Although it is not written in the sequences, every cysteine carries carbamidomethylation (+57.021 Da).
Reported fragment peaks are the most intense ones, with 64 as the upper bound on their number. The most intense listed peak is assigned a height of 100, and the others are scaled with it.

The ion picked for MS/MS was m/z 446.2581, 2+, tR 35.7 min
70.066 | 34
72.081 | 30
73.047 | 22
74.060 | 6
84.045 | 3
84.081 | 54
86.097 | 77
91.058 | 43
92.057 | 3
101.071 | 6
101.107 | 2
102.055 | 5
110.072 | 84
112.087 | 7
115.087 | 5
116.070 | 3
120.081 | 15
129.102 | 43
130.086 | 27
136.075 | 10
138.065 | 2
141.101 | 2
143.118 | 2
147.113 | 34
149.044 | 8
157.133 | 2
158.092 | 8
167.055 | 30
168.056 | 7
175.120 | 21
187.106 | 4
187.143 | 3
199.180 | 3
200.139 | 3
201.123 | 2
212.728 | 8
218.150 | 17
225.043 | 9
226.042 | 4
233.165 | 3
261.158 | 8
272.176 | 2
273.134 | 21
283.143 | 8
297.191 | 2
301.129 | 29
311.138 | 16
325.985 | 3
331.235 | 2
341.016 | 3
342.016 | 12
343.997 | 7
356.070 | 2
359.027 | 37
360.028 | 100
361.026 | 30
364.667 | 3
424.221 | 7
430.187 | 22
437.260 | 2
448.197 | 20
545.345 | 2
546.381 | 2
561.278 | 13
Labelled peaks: y1 +K (147.113), y2 +A (218.150), y3 +I (331.235), b2 +HY (301.129), b3 +F (448.197), b4 +L (561.278), y1-H2O (129.102), y1-NH3 (130.086), y2-H2O (200.139), y2-NH3 (201.123), b3-H2O (430.187), a2 (273.134), internal YFL (424.221), Imm-K-NH3 (84.081), Imm-L/I (86.097), Imm-K (101.107), Imm-H (110.072), Imm-F (120.081), Imm-Y (136.075)
Call: HYFLIAK
Estimated probability: 95%
Mods: none
Monoisotopic mass: 890.5014 Da
Precursor error: +0.3 ppm
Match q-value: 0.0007
From protein: Bifunctional uridylyltransferase/uridylyl-removing enzyme (glnD, A0A1I7NTU2)
Location: 334-340
Precursor neutral mass: 890.502 Da
Order taken from the database: H1-Y2

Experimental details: Sample origin: Hyphomicrobium sp. MC8b. Recorded for this sample: strain: MC8b; material: cells; medium: mineral minimal medium; time: exponential phase; genome: PRJEB40967. Proteolysis: trypsin. Measurements were performed with Q Exactive HF as the instrument.